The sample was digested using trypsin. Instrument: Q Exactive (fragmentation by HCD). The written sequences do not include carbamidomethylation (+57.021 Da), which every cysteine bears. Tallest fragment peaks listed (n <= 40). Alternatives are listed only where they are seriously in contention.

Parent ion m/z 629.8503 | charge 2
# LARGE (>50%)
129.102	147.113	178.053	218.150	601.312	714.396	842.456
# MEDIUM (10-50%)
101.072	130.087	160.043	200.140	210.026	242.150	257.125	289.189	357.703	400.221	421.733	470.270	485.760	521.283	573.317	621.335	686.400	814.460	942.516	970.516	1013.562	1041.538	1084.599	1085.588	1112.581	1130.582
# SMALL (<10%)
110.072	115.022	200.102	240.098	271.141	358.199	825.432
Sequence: RAELMLQQAAK
Conf.: uncertain
Other contenders: RAEIMLQQAAK (uncertain)
Mass alone cannot separate the I and L versions.
Precursor neutral mass: 1257.686 Da
What each peak is (top candidate): {"y1": 147.113, "y2": 218.150, "y3": 289.189, "b4": 470.270, "b5": 601.312, "b6": 714.396, "b6++": 357.703, "b7": 842.456, "b7++": 421.733, "b8": 970.516, "b8++": 485.760, "b9": 1041.538, "b9++": 521.283, "b10": 1112.581, "y1-H2O": 129.102, "y1-NH3": 130.087, "y2-H2O": 200.140, "y4-NH3": 400.221, "y9-H2O": 1013.562, "y10-H2O": 1084.599, "b7-NH3": 825.432, "a5": 573.317, "a6": 686.400, "a7": 814.460, "a8": 942.516, "precursor-NH3++": 621.335, "internal QA": 200.102, "internal LQ": 242.150, "internal QQ": 257.125, "internal QAA": 271.141, "Q immonium": 101.072}